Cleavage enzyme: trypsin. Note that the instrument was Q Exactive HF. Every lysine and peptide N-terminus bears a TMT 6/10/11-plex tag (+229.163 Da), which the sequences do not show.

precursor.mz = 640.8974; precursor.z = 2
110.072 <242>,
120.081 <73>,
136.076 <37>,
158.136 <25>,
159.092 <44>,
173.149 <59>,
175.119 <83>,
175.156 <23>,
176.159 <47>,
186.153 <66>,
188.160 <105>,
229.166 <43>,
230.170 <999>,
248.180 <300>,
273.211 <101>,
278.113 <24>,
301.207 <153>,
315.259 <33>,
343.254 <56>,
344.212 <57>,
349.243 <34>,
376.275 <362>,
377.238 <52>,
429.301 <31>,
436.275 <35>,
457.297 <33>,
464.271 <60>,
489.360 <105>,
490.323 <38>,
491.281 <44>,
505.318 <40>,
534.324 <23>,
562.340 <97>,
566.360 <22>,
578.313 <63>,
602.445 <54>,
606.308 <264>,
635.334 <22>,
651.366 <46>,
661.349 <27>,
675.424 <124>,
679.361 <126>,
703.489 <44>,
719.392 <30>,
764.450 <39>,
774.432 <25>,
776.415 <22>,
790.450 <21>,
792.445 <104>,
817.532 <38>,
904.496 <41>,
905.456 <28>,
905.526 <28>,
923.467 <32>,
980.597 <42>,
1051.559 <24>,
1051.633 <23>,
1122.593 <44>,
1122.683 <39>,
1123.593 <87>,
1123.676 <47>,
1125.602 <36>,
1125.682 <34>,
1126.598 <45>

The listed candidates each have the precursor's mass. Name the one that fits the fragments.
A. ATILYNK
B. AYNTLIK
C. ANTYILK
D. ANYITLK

(B)
Ion types: b and y; matched: 5 for A, 12 for B, 8 for C and 8 for D.

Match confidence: 99%
Annotated peaks:
  136.076 Imm-Y
  230.170 tag ion
  273.211 a1
  301.207 b1
  376.275 y1
  436.275 a2
  464.271 b2
  489.360 y2
  578.313 b3
  602.445 y3
  651.366 a4
  661.349 b4-H2O
  679.361 b4
  703.489 y4
  764.450 a5
  774.432 b5-H2O
  792.445 b5
  817.532 y5
  905.526 b6
  980.597 y6
Likely also present: FNDLGEK/2 at m/z 640.86, with b2 491.281, y2 505.318, y3 562.340, b3 606.308, y4 675.424, b4 719.392, b5 776.415, y5 790.450, y6 904.496, b6 905.456